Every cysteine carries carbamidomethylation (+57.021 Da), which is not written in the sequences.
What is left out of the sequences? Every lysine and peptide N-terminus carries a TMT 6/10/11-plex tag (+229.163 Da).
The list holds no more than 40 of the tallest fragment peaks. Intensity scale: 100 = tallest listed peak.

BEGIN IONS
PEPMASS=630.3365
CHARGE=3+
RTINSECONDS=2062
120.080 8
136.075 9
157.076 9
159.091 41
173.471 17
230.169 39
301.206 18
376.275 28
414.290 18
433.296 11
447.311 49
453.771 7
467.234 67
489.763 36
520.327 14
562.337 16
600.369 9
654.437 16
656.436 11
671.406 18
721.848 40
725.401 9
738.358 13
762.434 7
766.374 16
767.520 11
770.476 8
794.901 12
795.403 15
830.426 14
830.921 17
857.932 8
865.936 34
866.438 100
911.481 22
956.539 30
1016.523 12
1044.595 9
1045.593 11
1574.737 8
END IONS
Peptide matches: {"ALWAVADWYDAK and a sodium ion in place of a proton (+21.982 Da), position not fixed by the fragments": "90%"}
Protein's organism: Chaetomium thermophilum
Fragment ions: 447.311 = y2, 159.091 = imm. W, 230.169 = cleaved tag, 376.275 = y1, 911.481 = y5, 414.290 = b2, 301.206 = b1, 671.406 = b4, 562.337 = y3, 795.403 = y11 2+ isotope, 738.358 = y10 2+, 794.901 = y11 2+, 600.369 = b3, 725.401 = y4, 136.075 = imm. Y, 770.476 = b5

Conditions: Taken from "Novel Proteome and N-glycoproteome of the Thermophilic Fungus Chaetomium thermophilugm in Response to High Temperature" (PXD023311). The biological material was derived from Thermochaetoides thermophila. Conditions of this sample: strain: CGMCC 3.17990; material: mycelium; medium: CCM medium; time: 3 days growth; temperature: 30, 50 and 55 °C mixed in one TMT set; fraction: 12. Enzymatic digestion was performed using trypsin. Acquisition details: instrument Q Exactive Plus, fragmentation HCD.